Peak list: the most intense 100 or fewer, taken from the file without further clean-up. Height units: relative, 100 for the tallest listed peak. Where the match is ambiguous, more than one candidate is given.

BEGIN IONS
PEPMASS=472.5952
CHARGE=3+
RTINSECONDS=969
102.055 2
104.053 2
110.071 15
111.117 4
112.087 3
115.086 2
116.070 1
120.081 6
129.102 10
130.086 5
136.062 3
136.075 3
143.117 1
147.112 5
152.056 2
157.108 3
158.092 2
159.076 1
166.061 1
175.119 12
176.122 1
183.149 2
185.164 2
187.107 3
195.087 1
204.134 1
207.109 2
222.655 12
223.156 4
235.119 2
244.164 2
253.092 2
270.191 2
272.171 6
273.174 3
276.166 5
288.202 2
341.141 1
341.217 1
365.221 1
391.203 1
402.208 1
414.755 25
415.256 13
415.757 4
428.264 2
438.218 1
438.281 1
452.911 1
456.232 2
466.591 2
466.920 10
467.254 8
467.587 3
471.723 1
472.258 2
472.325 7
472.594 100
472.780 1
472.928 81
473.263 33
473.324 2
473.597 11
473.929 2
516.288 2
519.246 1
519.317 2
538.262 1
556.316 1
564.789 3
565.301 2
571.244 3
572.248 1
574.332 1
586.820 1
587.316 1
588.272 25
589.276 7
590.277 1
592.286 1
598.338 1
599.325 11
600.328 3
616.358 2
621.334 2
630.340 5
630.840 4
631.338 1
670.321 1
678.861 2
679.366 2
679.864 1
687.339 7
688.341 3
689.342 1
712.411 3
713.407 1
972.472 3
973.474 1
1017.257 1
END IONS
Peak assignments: 175.12 y1; 288.20 y2; 222.66 y3++; 365.22 y6++; 414.76 y7++; 586.82 y11++; 630.34 y12++; 158.09 b3++; 402.21 b4; 588.27 b6; 687.34 b7; 972.47 b10; 564.79 b11++; 621.33 b12++; 157.11 y1-H2O; 270.19 y2-H2O; 598.34 y5-H2O; 599.33 y5-NH3; 712.41 y6-NH3; 571.24 b6-NH3; 670.32 b7-NH3; 466.59 precursor-H2O+++; 466.92 precursor-NH3+++; 472.59 precursor+++; 159.08 int SA; 112.09 R-NH3 immonium; 176.12 y1 iso1; 223.16 y3++ iso1; 415.26 y7++ iso1; 415.76 y7++ iso2; 467.25 precursor-NH3+++ iso1; 467.59 precursor-NH3+++ iso2; 472.93 precursor+++ iso1; 473.26 precursor+++ iso2; 473.60 precursor+++ iso3; 572.25 b6-NH3 iso1; 587.32 y11++ iso1; 589.28 b6 iso1; 590.28 b6 iso2; 600.33 y5-NH3 iso1; 630.84 y12++ iso1; 631.34 y12++ iso2; 688.34 b7 iso1; 689.34 b7 iso2; 973.47 b10 iso1
Leading candidate: RSASADVIGDRLR
P(correct): 0.99
Alternative assignments: none in contention
Mods: none
Calculated mass: 1414.7641 Da
Bond coverage: 9 of 12
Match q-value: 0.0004

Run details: Origin (species): Caulobacter vibrioides NA1000. Experimental condition: strain: NA1000; material: cells; genotype: wild type; time: exponential phase; medium: PYE; extract: SCX fraction, IMAC phosphopeptide enrichment. Proteolytic enzyme: trypsin. Peptides were fragmented with HCD and the spectra were recorded on Q Exactive.